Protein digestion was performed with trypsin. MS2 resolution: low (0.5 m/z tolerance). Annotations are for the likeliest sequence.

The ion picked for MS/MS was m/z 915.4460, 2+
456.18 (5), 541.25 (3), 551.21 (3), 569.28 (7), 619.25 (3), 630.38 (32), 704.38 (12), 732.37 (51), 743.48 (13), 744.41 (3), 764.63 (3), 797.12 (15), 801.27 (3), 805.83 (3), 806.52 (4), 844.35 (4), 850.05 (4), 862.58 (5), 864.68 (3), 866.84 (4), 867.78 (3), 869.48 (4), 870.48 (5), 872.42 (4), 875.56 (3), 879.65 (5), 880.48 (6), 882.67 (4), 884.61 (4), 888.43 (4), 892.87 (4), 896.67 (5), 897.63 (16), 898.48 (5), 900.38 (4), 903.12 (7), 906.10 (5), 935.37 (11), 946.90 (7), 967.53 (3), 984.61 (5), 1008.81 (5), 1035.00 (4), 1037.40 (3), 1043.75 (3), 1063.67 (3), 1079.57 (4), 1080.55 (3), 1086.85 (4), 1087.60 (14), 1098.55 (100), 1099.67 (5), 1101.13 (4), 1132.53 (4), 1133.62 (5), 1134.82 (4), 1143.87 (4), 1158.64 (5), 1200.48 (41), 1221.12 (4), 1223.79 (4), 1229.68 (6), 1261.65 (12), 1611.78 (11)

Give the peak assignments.
b3 at 456.18 | a4 at 541.25 | b4-H2O at 551.21 | b4 at 569.28 | y6 at 630.38 | a5 at 704.38 | b5 at 732.37 | y7 at 743.48 | y7 iso1 at 744.41 | y8 at 872.42 | b8 at 1087.60 | y10 at 1098.55 | y10 iso1 at 1099.67 | b9 at 1200.48 | y11 at 1261.65 | b13 at 1611.78

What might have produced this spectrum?
YEYLYPEEIPNSISI
Posterior probability: 0.99
Alternatives: n/a